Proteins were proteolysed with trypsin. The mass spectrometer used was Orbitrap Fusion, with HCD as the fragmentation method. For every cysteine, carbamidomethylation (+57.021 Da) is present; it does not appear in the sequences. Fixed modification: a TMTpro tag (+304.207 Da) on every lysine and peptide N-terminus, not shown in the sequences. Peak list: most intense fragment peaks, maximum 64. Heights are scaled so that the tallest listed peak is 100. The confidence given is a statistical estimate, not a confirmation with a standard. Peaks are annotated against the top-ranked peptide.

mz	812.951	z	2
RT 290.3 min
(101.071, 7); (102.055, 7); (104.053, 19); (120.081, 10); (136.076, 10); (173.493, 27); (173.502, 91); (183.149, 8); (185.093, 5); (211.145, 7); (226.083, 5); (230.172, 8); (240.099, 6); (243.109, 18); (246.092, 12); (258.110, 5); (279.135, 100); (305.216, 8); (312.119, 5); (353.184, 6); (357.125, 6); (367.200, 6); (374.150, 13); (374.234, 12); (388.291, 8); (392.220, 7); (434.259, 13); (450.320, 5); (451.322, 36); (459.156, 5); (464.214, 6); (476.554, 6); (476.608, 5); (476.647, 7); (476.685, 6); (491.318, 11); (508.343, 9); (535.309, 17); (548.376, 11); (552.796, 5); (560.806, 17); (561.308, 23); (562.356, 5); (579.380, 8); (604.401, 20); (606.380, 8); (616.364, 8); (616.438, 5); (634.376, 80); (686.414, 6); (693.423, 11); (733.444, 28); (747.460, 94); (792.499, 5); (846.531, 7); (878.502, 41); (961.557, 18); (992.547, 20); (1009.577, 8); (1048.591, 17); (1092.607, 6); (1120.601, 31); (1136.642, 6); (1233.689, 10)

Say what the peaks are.
101.071  imm(Q)
102.055  imm(E)
104.053  imm(M)
136.076  imm(Y)
183.149  internal LP-CO
211.145  internal LP
243.109  internal NQ
246.092  internal MN
279.135  y2
305.216  cleaved tag
374.150  internal MNQ
392.220  y3
434.259  b1
535.309  b2
606.380  a3
616.364  b3-H2O
634.376  b3
747.460  b4
878.502  b5
992.547  b6
1092.607  a7
1120.601  b7
1233.689  b8

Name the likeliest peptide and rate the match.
{"ETVIMNQILPY": "confident, 99%"}

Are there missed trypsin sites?
No, none.

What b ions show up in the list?
b1, b2, b3, b4, b5, b6, b7 and b8.

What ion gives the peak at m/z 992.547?
The signal at m/z 992.547 is annotated b6: the first 6 residues (ETVIMN), charge 1+.